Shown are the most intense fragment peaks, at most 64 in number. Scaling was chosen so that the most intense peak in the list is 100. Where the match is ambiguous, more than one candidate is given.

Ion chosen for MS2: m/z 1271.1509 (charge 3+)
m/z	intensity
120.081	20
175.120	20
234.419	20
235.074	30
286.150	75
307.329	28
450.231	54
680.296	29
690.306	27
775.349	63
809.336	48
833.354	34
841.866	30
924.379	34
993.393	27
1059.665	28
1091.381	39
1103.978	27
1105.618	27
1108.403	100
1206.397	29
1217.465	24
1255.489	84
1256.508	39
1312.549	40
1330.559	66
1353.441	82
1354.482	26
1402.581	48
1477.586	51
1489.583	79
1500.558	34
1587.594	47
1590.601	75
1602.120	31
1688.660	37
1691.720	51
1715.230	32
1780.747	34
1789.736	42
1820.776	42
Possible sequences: {"REPGGYDSS[Phospho]STLM[Oxidation]SSELETTSFFDS[Phospho]DEDDSTSR": "doubtful, 30%", "REPGGYDS[Phospho]SSTLM[Oxidation]SSELETTSFFDS[Phospho]DEDDSTSR": "doubtful, 25%", "REPGGYDSSS[Phospho]TLM[Oxidation]SSELETTSFFDS[Phospho]DEDDSTSR": "doubtful, 25%", "REPGGYDSSST[Phospho]LM[Oxidation]SSELETTSFFDS[Phospho]DEDDSTSR": "doubtful, 10%"}
From protein: Segment polarity protein dishevelled homolog DVL-3 (DVL3, Q92997); Position in protein: 168-200; Protein's organism: Homo sapiens
Ion assignments under the best match: y10-H3PO4 (1108.403); y11-H3PO4 (1255.489); y11 (1353.441); y13-H3PO4 (1489.583); b2 (286.150); b12 (1330.559); b7 (775.349); y4 (450.231); y15-H3PO4 (1691.720); b13 (1477.586); y7 (809.336); y12-H3PO4 (1402.581); y13 (1587.594); b12-H2O (1312.549); y9 (1091.381); y8 (924.379); y12 (1500.558); b16-H3PO4++ (841.866); y6 (680.296); y10 (1206.397); b20-H2O++ (1103.978); b13-H3PO4++ (690.306); y9-H3PO4 (993.393); b11 (1217.465); y1 (175.120); immonium F (120.081)

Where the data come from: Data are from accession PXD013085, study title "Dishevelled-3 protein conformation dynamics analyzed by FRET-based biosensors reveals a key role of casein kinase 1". Organism(s): Homo sapiens. Conditions of this sample: strain: HEK293; material: immunoprecipitated FLAG-DVL3 gel band from cells; genotype: FLAG-DVL3 overexpression; extract: TiO2 phosphopeptide enrichment; method: nanoLC-MS/MS DDA HCD, 65 min gradient. The protein sample was treated with trypsin for digestion. The spectra were recorded with HCD fragmentation.